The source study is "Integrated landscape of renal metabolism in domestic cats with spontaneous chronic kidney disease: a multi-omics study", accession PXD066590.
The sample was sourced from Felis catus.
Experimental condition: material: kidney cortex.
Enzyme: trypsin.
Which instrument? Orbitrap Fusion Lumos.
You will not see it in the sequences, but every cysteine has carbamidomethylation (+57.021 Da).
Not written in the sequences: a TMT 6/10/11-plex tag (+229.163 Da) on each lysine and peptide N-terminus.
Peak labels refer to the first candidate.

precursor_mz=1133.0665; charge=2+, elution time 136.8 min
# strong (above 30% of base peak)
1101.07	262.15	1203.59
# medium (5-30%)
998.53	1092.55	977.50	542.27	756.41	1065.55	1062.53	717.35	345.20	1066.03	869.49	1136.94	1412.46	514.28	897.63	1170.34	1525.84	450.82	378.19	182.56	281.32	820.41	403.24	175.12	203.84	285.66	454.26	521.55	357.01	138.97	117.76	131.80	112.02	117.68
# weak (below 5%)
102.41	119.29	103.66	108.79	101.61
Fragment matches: 175.12 [y1]; 262.15 [y2]; 717.35 [y7]; 977.50 [y9]; 1203.59 [y11]; 345.20 [b1]; 820.41 [b5]; 1062.53 [b7]; 542.27 [b3-CH4SO]; 756.41 [b5-CH4SO]; 869.49 [b6-CH4SO]; 998.53 [b7-CH4SO]; 1101.07 [precursor-CH4SO^2]
Sequence: DM[+15.9949]NLTLEPEIFPAATDSR (90%)
Modified residues: oxidation on M2 | Molecular formula: C95[13C]4H158N23[15N]O34S | Calculated monoisotopic mass: 2264.1198 Da | Error: -0.6 ppm | Share of listed intensity explained: 58% | Backbone bonds with an ion: 7 of 17 | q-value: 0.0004 | Species: Felis catus | Order not fixed by the main ion series: M2-T5, L6-E7, P8-E9, I10-F11, P12-D16